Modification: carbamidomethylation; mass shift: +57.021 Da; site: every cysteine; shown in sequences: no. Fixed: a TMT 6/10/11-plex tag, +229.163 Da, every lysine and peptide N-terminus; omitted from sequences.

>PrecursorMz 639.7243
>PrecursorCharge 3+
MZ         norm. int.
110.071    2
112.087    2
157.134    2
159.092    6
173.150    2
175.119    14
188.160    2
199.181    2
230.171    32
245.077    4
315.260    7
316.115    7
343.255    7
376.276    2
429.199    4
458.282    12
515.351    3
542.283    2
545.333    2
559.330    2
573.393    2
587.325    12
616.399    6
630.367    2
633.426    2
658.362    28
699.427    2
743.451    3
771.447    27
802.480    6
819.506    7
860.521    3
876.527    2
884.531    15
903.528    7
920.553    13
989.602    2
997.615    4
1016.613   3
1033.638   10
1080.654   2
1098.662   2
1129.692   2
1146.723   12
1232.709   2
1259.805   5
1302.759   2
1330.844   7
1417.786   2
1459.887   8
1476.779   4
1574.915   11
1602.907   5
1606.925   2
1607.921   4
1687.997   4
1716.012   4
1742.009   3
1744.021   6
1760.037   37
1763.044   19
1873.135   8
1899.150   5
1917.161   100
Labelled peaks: immonium R-NH3 (112.09); immonium W (159.09); y1 (175.12); whole tag (230.17); internal-DE (245.08); a1 (315.26); internal-DEA (316.12); b1 (343.26); internal-DEAI (429.20); b2 (458.28); y2-NH3 (515.35); a3 (559.33); b3 (587.33); y3-NH3 (616.40); a4 (630.37); y3 (633.43); b4 (658.36); a5 (743.45); b5 (771.45); y4-NH3 (802.48); y4 (819.51); b6 (884.53); y5-NH3 (903.53); y5 (920.55); b7 (997.62); y6-NH3 (1016.61); y6 (1033.64); b8-H2O (1080.65); b8 (1098.66); y7-NH3 (1129.69); y7 (1146.72); y8 (1259.81); y9 (1330.84); y10 (1459.89); y11 (1574.92); parent (1917.16)
Sequence: IDEAILITWTKR
Certainty: 0.99
Close rivals: nothing close
Formula: C83[13C]8H151N19[15N]2O23 | Error: +0.5 ppm | Intensity explained: 75% | Protein match: Hexokinase-1 (HK1, P19367) | Residues: 163-174 | Taxon: Homo sapiens | Observed mass: 1916.151 Da

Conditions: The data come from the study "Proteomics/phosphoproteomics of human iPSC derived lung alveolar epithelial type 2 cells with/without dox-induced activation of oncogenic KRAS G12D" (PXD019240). Source organism: Homo sapiens. Sample conditions: strain: iPSC line with NKX2-1 GFP and SFTPC tdTomato reporters; material: iPSC-derived alveolar epithelial type 2 cells; genotype: doxycycline-inducible KRAS G12D in AAVS1; extract: whole proteome; tmt mix: doxycycline vs vehicle. The digest was prepared with trypsin. Acquired on Q Exactive HF-X. The software merged each recognised isotope cluster into one peak at charge 1.